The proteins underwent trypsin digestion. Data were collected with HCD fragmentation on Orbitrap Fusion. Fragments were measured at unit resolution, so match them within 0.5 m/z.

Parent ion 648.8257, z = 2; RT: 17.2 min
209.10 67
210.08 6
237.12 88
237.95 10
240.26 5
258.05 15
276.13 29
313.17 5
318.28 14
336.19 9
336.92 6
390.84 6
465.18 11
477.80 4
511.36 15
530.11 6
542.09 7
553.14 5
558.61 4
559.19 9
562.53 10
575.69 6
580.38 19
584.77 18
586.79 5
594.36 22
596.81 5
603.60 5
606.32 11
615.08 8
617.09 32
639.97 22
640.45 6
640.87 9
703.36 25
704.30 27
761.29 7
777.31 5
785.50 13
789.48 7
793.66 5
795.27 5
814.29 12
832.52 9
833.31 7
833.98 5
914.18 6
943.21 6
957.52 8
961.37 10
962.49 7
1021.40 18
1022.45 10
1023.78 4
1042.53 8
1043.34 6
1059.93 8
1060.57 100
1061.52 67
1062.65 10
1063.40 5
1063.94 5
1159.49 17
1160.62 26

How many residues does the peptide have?
Length: 11 residues.

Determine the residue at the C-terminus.
Lysine (K)

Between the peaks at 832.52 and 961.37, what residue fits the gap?
Spacing 128.85 -> glutamate (E), residue mass 129.04.

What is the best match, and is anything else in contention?
- HVVEEPSKDEK | very high, 99%

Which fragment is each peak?
a2 (209.10) | b2 (237.12) | y2-H2O (258.05) | y2 (276.13) | b3-H2O (318.28) | b3 (336.19) | b4 (465.18) | b9^2 (511.36) | y10^2 (580.38) | b5 (594.36) | y5 (606.32) | precursor-H2O^2 (639.97) | y6 (703.36) | b7-NH3 (761.29) | y7-H2O (814.29) | y7 (832.52) | y8 (961.37) | y8 M+1 (962.49) | b9 (1021.40) | b9 M+1 (1022.45) | y9-H2O (1042.53) | y9-H2O M+1 (1043.34) | y9 (1060.57) | y9 M+1 (1061.52) | y10 (1159.49)

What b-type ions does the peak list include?
b2, b3, b4, b5 and b9.

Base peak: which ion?
mz=1060.57; ion=y9; description=the last 9 residues (VEEPSKDEK), charge 1+

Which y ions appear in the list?
y2, y5, y6, y7, y8, y9 and y10.